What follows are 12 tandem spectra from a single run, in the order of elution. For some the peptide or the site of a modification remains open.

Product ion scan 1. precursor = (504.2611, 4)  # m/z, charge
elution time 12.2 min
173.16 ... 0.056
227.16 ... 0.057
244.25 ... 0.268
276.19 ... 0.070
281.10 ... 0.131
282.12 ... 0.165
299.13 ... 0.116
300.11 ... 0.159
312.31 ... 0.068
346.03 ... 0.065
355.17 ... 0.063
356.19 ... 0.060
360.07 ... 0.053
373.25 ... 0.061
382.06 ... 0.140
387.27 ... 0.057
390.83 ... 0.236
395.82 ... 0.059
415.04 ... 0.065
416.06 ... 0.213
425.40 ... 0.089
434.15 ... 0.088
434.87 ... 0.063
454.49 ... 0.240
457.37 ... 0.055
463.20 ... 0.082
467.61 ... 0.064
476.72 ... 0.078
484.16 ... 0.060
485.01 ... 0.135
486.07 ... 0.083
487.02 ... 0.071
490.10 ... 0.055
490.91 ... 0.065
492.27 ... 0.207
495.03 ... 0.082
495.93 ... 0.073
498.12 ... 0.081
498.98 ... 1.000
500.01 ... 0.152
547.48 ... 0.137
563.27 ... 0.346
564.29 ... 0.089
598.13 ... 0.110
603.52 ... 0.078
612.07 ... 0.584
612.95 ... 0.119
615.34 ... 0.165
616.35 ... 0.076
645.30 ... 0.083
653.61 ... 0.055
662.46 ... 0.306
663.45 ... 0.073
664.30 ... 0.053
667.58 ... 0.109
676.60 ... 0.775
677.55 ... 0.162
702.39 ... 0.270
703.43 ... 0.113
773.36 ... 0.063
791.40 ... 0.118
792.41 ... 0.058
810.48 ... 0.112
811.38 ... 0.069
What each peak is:
mz,ion
498.98,b8^2
676.60,b11^2
612.07,b10^2
563.27,y5
662.46,y6
492.27,y4
282.12,y5^2
547.48,b9^2
791.40,y7
667.58,b5 or b11-18^2
564.29,y5 iso1
645.30,y6-17
663.45,y6 iso1
276.19,y2
773.36,y7-18
792.41,y7 iso1
Putative peptide: RKRPEVTEPEEVASEEK via the M+1 peak
Estimated probability: 0.99
Matched intensity: 46%
Backbone bonds with an ion: 7 of 16
Protein match: Monocarboxylate transporter 4 (Slc16a3, P57787)
Residues: 417-433

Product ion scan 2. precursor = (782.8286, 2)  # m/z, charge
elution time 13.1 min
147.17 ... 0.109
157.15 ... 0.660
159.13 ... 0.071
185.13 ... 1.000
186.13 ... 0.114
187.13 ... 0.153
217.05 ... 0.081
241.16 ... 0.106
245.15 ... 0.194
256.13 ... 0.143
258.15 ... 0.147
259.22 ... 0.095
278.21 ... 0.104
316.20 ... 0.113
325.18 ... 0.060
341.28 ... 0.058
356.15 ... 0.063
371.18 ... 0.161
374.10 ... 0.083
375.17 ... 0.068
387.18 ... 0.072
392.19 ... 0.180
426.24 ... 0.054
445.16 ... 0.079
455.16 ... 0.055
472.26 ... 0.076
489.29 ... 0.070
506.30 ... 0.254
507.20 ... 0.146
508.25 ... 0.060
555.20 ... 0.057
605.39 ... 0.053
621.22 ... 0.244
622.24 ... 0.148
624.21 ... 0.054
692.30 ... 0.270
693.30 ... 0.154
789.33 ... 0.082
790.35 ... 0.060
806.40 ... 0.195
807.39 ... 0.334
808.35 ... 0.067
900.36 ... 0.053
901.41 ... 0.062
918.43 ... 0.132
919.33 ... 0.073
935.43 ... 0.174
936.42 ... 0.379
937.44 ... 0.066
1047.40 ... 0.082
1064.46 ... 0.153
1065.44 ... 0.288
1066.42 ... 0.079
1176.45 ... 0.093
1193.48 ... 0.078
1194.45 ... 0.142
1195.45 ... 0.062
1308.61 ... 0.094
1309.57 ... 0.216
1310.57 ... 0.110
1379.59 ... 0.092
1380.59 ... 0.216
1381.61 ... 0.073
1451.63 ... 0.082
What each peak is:
mz,ion
185.13,b2
157.15,a2
936.42,y8
807.39,y7
1065.44,y9
1309.57,y11
1380.59,y12
392.19,y3
371.18,b4
693.30,y6
622.24,y5
507.20,y4
256.13,b3
1194.45,y10
918.43,y8-18
1310.57,y11 iso1
147.17,y1
278.21,y2
1176.45,y10-18
374.10,y3-18
1047.40,y9-18
789.33,y7-18
1451.63,y13
1066.42,y9 iso1
472.26,a5
1381.61,y12 iso1
489.29,y4-18
808.35,y7 iso1
937.44,y8 iso1
1195.45,y10 iso1
508.25,y4 iso1
Putative peptide: LAADEEENADN[+0.9840]NMK
Estimated probability: 0.85
Close rivals: LAADEEEN[+0.9840]ADNNMK, 0.10
The site of the modification is ambiguous.
Matched intensity: 61%
Backbone bonds with an ion: 13 of 13
Protein match: Transferrin receptor protein 1 (Tfrc, Q62351)
Residues: 40-53

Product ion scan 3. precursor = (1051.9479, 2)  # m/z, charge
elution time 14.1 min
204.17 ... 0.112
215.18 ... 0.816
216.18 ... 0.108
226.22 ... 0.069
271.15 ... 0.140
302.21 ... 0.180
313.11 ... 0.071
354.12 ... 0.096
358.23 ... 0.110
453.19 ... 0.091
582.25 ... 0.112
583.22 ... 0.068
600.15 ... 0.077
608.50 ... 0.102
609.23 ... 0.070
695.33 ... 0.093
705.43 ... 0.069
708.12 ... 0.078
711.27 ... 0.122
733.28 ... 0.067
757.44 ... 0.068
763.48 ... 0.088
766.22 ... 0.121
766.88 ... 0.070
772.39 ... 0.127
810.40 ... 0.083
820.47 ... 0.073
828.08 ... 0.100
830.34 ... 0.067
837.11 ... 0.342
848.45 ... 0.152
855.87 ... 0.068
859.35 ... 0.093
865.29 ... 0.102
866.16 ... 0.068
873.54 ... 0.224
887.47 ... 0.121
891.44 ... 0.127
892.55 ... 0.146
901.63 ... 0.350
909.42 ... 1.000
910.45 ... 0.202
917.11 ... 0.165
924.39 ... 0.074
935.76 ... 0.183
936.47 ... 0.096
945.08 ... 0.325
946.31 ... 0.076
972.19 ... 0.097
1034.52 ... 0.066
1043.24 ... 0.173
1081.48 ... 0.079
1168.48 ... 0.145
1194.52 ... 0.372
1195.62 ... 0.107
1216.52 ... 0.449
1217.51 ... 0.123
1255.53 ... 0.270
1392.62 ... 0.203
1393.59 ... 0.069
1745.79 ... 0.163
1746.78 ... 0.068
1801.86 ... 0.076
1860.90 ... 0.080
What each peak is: no ion series assigned
Putative peptide: unassigned

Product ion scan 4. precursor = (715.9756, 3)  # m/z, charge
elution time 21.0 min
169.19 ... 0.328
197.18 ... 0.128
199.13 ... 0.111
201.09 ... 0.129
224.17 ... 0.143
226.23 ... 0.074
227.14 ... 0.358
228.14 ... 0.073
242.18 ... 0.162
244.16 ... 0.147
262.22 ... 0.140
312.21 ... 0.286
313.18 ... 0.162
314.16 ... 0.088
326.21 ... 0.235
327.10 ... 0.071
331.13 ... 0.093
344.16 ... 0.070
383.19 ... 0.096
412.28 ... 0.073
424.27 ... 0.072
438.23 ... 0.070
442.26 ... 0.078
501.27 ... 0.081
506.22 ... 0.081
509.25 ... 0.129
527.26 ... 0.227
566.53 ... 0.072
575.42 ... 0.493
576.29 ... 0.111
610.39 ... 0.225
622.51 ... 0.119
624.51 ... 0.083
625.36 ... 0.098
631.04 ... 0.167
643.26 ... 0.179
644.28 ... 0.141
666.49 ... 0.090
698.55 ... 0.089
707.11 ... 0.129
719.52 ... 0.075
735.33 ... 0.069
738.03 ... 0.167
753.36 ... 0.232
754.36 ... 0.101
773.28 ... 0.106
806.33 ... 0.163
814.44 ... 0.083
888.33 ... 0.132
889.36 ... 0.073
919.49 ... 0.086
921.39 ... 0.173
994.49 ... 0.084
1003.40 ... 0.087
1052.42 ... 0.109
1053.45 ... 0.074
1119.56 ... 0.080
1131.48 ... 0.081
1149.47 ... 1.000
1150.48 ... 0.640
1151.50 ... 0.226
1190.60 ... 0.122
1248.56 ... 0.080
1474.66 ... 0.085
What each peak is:
mz,ion
1149.47,y9
1150.48,y9 iso1
575.42,y9^2
527.26,b6
643.26,y5
921.39,y7
738.03,y12^2
806.33,y6
242.18,b3
244.16,y2-18
224.17,b3-18
262.22,y2
509.25,b6-18
1052.42,y8
1474.66,y12
1131.48,y9-18
506.22,y4
1248.56,y10
1053.45,y8 iso1
438.23,b5-18
Putative peptide: GSPVDAGSPEVPMDYHEDDK via the M+1 peak
Estimated probability: 0.99
Matched intensity: 44%
Backbone bonds with an ion: 11 of 19
Protein match: Anoctamin-1 (Ano1, Q8BHY3)
Residues: 105-124

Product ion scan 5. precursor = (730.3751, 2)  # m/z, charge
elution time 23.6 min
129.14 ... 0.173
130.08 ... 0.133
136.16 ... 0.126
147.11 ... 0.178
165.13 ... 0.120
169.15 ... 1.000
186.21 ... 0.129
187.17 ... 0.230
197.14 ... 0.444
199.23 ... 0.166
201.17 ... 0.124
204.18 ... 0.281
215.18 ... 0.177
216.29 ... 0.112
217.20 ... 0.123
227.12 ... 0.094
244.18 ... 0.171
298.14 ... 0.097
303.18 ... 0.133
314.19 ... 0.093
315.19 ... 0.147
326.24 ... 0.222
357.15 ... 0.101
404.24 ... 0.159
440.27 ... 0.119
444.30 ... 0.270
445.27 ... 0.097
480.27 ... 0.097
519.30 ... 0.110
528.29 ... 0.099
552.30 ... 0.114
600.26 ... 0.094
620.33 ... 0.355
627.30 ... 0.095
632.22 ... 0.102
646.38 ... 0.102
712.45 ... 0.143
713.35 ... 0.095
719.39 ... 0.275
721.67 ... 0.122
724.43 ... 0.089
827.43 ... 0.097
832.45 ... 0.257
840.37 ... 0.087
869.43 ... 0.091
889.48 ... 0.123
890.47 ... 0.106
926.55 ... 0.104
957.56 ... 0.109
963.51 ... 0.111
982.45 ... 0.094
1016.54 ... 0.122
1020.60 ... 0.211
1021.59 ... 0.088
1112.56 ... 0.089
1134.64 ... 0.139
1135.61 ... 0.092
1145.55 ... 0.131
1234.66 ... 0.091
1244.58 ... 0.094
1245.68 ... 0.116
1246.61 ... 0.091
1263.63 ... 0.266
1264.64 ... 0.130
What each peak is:
mz,ion
169.15,a2
197.14,b2
620.33,y6
204.18,y2
719.39,y7
1263.63,y12
832.45,y8
326.24,b3
1020.60,y10
147.11,y1
129.14,y1-18
404.24,y4
1134.64,y11
303.18,y3
1264.64,y12 iso1
186.21,y2-18
721.67,precursor-18^2
440.27,b4
963.51,y9
519.30,y5
480.27,b5-17
298.14,a3
600.26,a6
1135.61,y11 iso1
724.43,b7-17
1021.59,y10 iso1
840.37,b8
Putative peptide: PVENGMLVTDTVGK
Estimated probability: 0.99
Matched intensity: 55%
Backbone bonds with an ion: 12 of 13
Protein match: Multidrug resistance-associated protein 1 (Abcc1, O35379)
Residues: 892-905

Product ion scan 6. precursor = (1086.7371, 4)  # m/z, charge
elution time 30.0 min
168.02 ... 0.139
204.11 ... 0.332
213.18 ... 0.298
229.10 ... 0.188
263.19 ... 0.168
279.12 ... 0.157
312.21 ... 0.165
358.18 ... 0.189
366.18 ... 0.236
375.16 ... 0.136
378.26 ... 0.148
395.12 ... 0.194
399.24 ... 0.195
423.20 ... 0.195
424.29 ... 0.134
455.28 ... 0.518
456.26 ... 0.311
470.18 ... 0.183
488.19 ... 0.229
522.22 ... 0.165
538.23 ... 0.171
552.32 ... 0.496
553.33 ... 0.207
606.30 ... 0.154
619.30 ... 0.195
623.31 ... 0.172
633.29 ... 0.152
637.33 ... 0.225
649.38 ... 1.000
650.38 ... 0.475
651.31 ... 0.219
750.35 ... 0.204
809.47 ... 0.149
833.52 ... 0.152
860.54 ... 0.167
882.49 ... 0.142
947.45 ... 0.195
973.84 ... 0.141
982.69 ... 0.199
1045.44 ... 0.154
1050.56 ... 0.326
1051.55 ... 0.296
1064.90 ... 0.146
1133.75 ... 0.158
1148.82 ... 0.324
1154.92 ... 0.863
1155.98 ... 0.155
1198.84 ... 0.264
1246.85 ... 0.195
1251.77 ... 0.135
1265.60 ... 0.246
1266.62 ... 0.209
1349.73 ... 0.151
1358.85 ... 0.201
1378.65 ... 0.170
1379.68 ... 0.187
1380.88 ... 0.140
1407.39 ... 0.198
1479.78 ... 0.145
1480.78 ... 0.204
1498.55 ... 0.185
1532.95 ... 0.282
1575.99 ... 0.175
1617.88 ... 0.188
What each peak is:
mz,ion
649.38,y6
455.28,y4
552.32,y5
650.38,y6 iso1
1050.56,y10
1265.60,y12
488.19,b5
1266.62,y12 iso1
553.33,y5 iso1
750.35,b7
982.69,y18^2 or b26-18^3
947.45,y9
358.18,y3
229.10,b2
470.18,b5-18
623.31,a6
1378.65,y13
860.54,y8
633.29,b6-18 or y12^2
1479.78,y14
Putative peptide: LDGSDYVMPDVSPSYSHYYSNPSYHTLSQCSPNPPPPNK via the M+3 peak
Estimated probability: 0.65
Close rivals: LDGSDYVMPDVSPSYSHYYSNPSYHTLSQ[+0.9840]CSPNPPPPNK via the M+2 peak, 0.10; LDGSDYVMPDVSPSYSHYYSN[+0.9840]PSYHTLSQCSPNPPPPNK via the M+2 peak, 0.10
Either deamidation, or the instrument picked a heavier isotope.
Protein match: Platelet endothelial aggregation receptor 1 (Pear1, Q8VIK5)
Residues: 798-836

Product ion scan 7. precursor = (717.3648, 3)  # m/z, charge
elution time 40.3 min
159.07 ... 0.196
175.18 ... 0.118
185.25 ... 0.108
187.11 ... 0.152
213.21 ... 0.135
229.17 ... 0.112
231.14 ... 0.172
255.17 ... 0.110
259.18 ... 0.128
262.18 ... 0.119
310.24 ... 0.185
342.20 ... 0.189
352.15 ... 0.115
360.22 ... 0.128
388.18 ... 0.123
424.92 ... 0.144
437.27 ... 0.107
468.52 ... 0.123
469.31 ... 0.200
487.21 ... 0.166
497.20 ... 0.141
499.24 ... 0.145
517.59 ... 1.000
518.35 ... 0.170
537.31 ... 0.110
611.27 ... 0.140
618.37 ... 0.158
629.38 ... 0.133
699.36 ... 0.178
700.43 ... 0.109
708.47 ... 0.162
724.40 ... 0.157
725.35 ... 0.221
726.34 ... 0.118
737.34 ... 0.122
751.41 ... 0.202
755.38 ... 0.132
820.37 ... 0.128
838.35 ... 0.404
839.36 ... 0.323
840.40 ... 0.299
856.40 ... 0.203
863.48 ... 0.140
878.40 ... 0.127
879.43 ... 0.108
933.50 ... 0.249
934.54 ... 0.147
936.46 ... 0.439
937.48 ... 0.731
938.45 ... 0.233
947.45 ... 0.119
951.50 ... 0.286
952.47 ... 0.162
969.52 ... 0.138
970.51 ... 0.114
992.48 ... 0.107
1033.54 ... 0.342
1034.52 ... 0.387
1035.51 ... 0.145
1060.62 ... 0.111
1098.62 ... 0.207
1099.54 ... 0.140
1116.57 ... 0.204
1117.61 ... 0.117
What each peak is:
mz,ion
517.59,y9^2
937.48,y16-18^2 or y16-17^2
936.46,y8
838.35,b7-18
1033.54,y9
839.36,y7
951.50,b8-18
725.35,y6
1116.57,b9
856.40,b7
310.24,y2
231.14,a2
487.21,b4-18
952.47,b8-18 iso1
618.37,b5
969.52,b8
755.38,b6
259.18,b2
388.18,b3-18
737.34,b6-18
726.34,y6 iso1
1117.61,b9 iso1
537.31,y4
Putative peptide: EEFVIHTIFPPNGMNLYK via the M+1 peak
Estimated probability: 0.55
Close rivals: EEFVIHTIFPPN[+0.9840]GMNLYK, 0.40
Either deamidation, or the instrument picked a heavier isotope.
Protein match: Leucine-rich repeat transmembrane protein FLRT3 (Flrt3, Q8BGT1)
Residues: 607-624

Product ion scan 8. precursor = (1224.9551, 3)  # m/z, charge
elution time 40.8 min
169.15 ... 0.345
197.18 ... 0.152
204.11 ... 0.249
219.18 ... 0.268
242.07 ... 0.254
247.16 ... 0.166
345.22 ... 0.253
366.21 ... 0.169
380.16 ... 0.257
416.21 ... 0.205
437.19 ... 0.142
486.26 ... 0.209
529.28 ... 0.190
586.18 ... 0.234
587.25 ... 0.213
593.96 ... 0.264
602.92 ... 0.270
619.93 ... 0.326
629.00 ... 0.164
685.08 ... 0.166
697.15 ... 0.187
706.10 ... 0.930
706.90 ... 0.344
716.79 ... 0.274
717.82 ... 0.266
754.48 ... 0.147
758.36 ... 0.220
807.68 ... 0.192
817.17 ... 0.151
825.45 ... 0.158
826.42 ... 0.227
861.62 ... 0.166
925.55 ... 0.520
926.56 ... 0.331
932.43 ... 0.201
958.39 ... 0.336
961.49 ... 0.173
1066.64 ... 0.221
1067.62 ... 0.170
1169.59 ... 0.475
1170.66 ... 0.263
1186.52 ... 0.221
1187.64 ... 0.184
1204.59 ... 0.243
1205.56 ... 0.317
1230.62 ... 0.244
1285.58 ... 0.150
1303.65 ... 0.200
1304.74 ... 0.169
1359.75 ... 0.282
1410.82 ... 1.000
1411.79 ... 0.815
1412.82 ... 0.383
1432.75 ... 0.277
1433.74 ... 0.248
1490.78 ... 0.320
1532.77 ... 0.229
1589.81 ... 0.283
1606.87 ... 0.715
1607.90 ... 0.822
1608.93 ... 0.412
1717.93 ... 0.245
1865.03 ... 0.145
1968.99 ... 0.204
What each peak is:
mz,ion
1410.82,y14
706.10,y14^2
1607.90,y16 iso1
1411.79,y14 iso1
1606.87,y16
925.55,y9
1169.59,y11
926.56,y9 iso1
1589.81,y16-17
1432.75,b12
716.79,b12^2
602.92,b10^2
219.18,a2
1170.66,y11 iso1
380.16,b6^2
345.22,y3
1433.74,b12 iso1
1204.59,b10
1186.52,b10-18
758.36,b6
416.21,y4
1303.65,b11
1187.64,b10-18 iso1
1304.74,b11 iso1
247.16,b2
629.00,y12^2
817.17,b14^2
1285.58,b11-18
Putative peptide: FVPREEGPYEVEVTYDGVPVPGSPFPLEAVAPTK
Estimated probability: 0.90
Matched intensity: 54%
Backbone bonds with an ion: 13 of 33
Protein match: Filamin-A (Flna, Q8BTM8)
Residues: 1033-1066

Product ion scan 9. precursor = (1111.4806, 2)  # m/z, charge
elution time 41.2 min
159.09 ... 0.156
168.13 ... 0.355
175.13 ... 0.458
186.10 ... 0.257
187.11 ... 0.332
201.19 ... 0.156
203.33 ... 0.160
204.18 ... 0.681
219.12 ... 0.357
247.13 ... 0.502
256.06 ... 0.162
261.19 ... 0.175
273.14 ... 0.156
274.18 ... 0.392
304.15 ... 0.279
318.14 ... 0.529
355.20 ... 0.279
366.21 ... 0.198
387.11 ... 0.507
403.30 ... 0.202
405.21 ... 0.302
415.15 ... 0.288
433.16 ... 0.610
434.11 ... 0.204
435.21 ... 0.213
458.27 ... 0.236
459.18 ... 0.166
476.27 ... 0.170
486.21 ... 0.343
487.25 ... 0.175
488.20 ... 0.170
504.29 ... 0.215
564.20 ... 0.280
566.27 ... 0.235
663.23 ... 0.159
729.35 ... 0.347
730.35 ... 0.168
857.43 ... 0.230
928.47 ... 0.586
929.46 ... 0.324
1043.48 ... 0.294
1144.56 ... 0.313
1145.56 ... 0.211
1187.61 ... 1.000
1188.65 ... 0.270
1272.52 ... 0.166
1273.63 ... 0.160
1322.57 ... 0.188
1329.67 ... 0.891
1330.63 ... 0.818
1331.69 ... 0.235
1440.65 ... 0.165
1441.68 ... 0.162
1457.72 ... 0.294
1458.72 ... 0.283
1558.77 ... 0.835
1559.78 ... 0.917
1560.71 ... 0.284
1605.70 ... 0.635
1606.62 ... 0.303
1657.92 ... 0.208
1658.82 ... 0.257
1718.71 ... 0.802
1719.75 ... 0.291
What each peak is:
mz,ion
1559.78,y13
1330.63,y11
433.16,b4
928.47,y7
247.13,b2
175.13,y1
219.12,a2
729.35,y5
929.46,y7 iso1
1144.56,y9
1043.48,y8
415.15,b4-18
1560.71,y13 iso1
1458.72,y12
564.20,b5
304.15,b3
1658.82,y14
1331.69,y11 iso1
566.27,y4
857.43,y6
435.21,y3
1145.56,y9 iso1
434.11,b4 iso1
730.35,y5 iso1
1440.65,y12-18
1273.63,y10
663.23,b6
Putative peptide: DMGEMVTQGQ[+0.9840]TDAQYMFLR
Estimated probability: 0.65
Close rivals: DMGEMVTQ[+0.9840]GQTDAQYMFLR, 0.20
The site of the modification is ambiguous.
Protein match: Spectrin beta chain, non-erythrocytic 1 (Sptbn1, Q62261)
Residues: 1123-1141

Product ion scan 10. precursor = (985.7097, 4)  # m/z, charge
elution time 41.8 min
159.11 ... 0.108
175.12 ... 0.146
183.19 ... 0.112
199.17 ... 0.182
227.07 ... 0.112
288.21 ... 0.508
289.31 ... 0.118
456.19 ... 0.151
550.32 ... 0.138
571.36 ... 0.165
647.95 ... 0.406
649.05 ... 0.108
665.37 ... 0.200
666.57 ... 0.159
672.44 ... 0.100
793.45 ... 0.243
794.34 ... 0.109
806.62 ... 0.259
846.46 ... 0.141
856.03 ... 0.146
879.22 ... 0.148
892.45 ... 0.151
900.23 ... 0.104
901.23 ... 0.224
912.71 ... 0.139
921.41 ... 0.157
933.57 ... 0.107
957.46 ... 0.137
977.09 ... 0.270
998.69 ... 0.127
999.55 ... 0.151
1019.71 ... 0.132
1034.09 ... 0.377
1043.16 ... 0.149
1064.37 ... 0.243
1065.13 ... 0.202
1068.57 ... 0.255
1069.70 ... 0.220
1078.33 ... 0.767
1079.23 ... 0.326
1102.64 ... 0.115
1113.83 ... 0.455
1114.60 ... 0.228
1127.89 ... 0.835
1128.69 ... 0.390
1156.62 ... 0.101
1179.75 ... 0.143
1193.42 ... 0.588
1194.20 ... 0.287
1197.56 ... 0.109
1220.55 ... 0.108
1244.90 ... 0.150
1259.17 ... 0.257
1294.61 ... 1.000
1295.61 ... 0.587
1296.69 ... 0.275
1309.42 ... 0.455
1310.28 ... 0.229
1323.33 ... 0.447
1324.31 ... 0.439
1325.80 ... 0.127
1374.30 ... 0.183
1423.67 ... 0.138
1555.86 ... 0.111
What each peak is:
mz,ion
1294.61,y10
1127.89,b20^2
1078.33,b19^2
1193.42,b21^2
1295.61,y10 iso1
288.21,y2
1323.33,b23^2
647.95,y10^2
1034.09,y25^3 or b18-18^2
1259.17,b22^2
1068.57,y8
793.45,y6
1069.70,y8 iso1
665.37,y5
921.41,y7
456.19,b4
999.55,b17^2 or a9
1043.16,b18^2
175.12,y1
1423.67,y11
550.32,y4
227.07,b2-17
794.34,y6 iso1
1197.56,y9
159.11,imm W
1156.62,b10
Putative peptide: RSPDLQGSWQ[+0.9840]WSDRTPVSAVMMEPEFQQDFDIR
Estimated probability: 0.50
Close rivals: RSPDLQ[+0.9840]GSWQWSDRTPVSAVMMEPEFQQDFDIR, 0.45
The site of the modification is ambiguous.
Protein match: Lymphocyte antigen 75 (Ly75, Q60767)
Residues: 718-750

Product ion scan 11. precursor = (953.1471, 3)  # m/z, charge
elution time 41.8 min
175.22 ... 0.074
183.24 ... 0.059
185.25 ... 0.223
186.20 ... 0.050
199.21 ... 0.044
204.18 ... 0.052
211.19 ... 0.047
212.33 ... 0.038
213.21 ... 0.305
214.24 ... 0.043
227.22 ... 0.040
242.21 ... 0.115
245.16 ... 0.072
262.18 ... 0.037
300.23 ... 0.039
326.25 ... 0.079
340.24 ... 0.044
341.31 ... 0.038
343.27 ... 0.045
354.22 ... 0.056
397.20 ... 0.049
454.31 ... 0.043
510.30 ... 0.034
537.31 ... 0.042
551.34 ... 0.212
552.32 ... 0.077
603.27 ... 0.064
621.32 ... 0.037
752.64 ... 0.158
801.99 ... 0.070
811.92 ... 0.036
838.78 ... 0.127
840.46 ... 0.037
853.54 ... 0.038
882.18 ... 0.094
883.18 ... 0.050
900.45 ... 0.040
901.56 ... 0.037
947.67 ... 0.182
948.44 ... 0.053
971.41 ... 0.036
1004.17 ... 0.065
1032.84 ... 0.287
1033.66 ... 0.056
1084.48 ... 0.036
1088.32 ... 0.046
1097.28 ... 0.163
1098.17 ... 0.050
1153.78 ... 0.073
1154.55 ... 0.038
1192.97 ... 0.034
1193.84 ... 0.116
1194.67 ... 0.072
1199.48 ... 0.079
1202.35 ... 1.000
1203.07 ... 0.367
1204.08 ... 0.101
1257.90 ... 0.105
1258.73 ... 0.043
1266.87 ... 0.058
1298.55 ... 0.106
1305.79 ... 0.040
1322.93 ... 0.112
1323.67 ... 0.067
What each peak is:
mz,ion
1202.35,y21^2
213.21,b2
1032.84,y18^2
185.25,a2
551.34,y4 or b5
752.64,y12^2
838.78,y22-18^3
1193.84,y21-18^2
1322.93,y23^2
1257.90,y22-18^2
882.18,y15^2 or y23^3
326.25,b3
175.22,y1
1266.87,y22^2
454.31,b4
Putative peptide: VILQPLEGIMGSDYINAN[+0.9840]YVDGYRR
Estimated probability: 0.30
Close rivals: VILQPLEGIMGSDYIN[+0.9840]ANYVDGYRR, 0.30; VILQPLEGIMGSDYINANYVDGYRR via the M+1 peak, 0.20; VILQ[+0.9840]PLEGIMGSDYINANYVDGYRR, 0.05

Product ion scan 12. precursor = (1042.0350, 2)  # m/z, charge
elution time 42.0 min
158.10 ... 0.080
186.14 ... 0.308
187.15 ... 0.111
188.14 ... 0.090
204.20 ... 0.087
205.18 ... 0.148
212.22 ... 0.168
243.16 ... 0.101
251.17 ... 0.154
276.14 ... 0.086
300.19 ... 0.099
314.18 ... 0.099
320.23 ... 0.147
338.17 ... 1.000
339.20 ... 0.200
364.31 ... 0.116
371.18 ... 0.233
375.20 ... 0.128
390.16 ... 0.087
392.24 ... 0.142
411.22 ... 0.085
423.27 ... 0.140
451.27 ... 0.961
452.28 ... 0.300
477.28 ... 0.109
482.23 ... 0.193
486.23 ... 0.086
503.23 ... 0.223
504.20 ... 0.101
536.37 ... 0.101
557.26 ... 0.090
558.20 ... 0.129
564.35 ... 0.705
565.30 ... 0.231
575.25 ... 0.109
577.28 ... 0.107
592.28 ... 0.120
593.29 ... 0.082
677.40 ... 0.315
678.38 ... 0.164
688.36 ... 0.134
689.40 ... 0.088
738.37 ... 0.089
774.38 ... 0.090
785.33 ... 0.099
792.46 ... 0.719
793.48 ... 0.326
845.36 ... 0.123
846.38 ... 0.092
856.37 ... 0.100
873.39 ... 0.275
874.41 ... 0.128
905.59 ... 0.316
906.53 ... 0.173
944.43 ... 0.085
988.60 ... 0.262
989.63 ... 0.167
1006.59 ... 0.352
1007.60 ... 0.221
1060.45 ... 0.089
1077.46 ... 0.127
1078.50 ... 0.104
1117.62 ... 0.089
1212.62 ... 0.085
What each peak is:
mz,ion
338.17,b3
451.27,b4
792.46,b7
564.35,b5
1006.59,b9
793.48,b7 iso1
905.59,b8
677.40,b6
452.28,b4 iso1
988.60,b9-18
565.30,b5 iso1
1007.60,b9 iso1
906.53,b8 iso1
989.63,b9-18 iso1
678.38,b6 iso1
205.18,y1
320.23,b3-18
423.27,a4
558.20,y5-17
1077.46,y9
575.25,y5
1078.50,y9 iso1
536.37,a5
557.26,y5-18
1060.45,y9-17
390.16,y3
276.14,y2
Putative peptide: SIHIILDLTPNYQGQNAW
Estimated probability: 0.99
Matched intensity: 62%
Backbone bonds with an ion: 11 of 17
Protein match: Amino acid transporter heavy chain SLC3A2 (Slc3a2, P10852)
Residues: 194-211
Specificity: one end was not made by the enzyme

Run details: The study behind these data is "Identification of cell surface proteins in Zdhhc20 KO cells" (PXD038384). Taxonomy: Mus musculus. Sample conditions: material: pancreatic cancer cells; genotype: wild type (parental); extract: cell surface biotinylation enrichment. The digestion used trypsin. Recorded with HCD fragmentation (instrument: Orbitrap Fusion Lumos). Expect fragment mass errors of up to 0.5 m/z.